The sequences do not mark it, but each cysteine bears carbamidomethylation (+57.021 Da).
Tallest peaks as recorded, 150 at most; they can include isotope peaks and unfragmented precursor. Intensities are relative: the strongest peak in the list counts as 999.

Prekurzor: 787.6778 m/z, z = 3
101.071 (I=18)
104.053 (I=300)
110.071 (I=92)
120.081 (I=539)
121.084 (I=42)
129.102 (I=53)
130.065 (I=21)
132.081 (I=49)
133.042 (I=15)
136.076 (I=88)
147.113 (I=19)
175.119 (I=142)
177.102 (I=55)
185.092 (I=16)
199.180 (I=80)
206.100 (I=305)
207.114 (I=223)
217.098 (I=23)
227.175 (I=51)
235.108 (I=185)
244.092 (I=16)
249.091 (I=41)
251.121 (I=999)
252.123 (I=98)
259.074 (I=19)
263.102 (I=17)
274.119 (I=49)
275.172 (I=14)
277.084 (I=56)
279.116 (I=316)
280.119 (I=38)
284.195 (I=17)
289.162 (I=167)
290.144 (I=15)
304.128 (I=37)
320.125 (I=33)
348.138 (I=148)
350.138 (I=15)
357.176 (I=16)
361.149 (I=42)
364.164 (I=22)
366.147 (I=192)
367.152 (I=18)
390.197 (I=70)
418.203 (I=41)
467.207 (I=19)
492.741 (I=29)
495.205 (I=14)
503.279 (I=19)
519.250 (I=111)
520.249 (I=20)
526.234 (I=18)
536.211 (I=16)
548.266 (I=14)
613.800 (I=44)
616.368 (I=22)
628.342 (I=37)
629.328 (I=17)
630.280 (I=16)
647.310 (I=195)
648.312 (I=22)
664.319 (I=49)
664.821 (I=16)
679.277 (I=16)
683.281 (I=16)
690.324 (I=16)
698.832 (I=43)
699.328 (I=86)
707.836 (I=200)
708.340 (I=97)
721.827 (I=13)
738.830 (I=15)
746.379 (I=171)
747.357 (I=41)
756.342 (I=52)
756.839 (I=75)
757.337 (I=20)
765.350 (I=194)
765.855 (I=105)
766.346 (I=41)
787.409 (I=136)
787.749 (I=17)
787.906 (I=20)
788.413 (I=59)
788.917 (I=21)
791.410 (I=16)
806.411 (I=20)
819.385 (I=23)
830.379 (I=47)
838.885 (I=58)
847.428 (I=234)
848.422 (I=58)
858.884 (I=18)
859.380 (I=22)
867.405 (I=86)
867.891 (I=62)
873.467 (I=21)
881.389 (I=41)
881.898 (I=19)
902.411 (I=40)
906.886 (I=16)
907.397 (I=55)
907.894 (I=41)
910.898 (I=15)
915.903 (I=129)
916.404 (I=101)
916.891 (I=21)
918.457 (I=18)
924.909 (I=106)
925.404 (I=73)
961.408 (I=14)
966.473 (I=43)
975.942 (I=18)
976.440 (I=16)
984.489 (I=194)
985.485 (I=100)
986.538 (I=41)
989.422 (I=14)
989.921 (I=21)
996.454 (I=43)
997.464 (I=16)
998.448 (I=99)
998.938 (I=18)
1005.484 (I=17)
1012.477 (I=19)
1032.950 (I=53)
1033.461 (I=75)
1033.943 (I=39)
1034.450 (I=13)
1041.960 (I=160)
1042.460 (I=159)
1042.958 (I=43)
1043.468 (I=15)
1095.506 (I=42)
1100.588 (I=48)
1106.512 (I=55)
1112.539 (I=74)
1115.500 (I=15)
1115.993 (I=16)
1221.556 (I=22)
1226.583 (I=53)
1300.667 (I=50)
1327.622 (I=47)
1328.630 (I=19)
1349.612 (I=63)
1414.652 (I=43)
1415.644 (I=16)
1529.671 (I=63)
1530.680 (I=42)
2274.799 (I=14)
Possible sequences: {"MFSFS(+27.99)GFDSTNQHTVQTENR": 0.85}
Modified residues: formylation on S5
Theoretical neutral mass: 2360.0128 Da
Intensity explained: 73%
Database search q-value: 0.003
From protein: DnaJ homolog subfamily B member 9 (DNAJB9, Q9UBS3)
Position in protein: 176-195
Species: Homo sapiens
Order taken from the database: none
Peak assignments: 175.119 y_1, 289.162 y_2, 418.203 y_3, 519.250 y_4, 647.310 y_5, 746.379 y_6, 847.428 y_7, 984.489 y_8, 492.741 y_8++, 1112.539 y_9, 1226.583 y_10, 613.800 y_10++, 1327.622 y_11, 664.319 y_11++, 1414.652 y_12, 707.836 y_12++, 1529.671 y_13, 765.350 y_13++, 838.885 y_14++, 867.405 y_15++, 924.909 y_16++, 998.448 y_17++, 1041.960 y_18++, 1115.500 y_19++, 279.116 b_2, 366.147 b_3, 630.280 y_5-NH3, 966.473 y_8-H2O, 1095.506 y_9-NH3, 548.266 y_9-NH3++, 698.832 y_12-H2O++, 699.328 y_12-NH3++, 756.342 y_13-H2O++, 756.839 y_13-NH3++, 830.379 y_14-NH3++, 858.884 y_15-NH3++, 915.903 y_16-H2O++, 989.921 y_17-NH3++, 1032.950 y_18-H2O++, 348.138 b_3-H2O, 495.205 b_4-H2O, 251.121 a_2, 207.114 int. FS-CO, 217.098 int. FS-H2O, 235.108 int. FS, 244.092 int. EN, 263.102 int. FS(+27.99), 320.125 int. FS(+27.99)G, 101.071 imm. Q, 104.053 imm. M, 110.071 imm. H, 120.081 imm. F, 121.084 imm. F isotope, 252.123 a_2 isotope, 280.119 b_2 isotope, 367.152 b_3 isotope, 520.249 y_4 isotope, 648.312 y_5 isotope, 664.821 y_11++ isotope, 708.340 y_12++ isotope, 757.337 y_13-NH3++ isotope, 765.855 y_13++ isotope, 859.380 y_15-NH3++ isotope, 916.404 y_16-H2O++ isotope, 925.404 y_16++ isotope, 985.485 y_8 isotope, 1042.460 y_18++ isotope, 1042.958 y_18++ 2nd isotope, 1043.468 y_18++ 3rd isotope, 1115.993 y_19++ isotope, 1328.630 y_11 isotope, 1415.644 y_12 isotope, 1530.680 y_13 isotope

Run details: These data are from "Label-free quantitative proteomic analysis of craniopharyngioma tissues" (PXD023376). Sample species: Homo sapiens. Frozen tumor tissue digested with trypsin; label-free nanoLC-MS/MS on Ultimate 3000 RSLC with EASY-Spray C18 50 cm column coupled to Q Exactive Plus, data-dependent top-15 HCD acquisition. Conditions of this sample: material: tumor tissue; clinical group: adamantinomatous craniopharyngioma. Digestion: trypsin. Measured on Q Exactive Plus (HCD).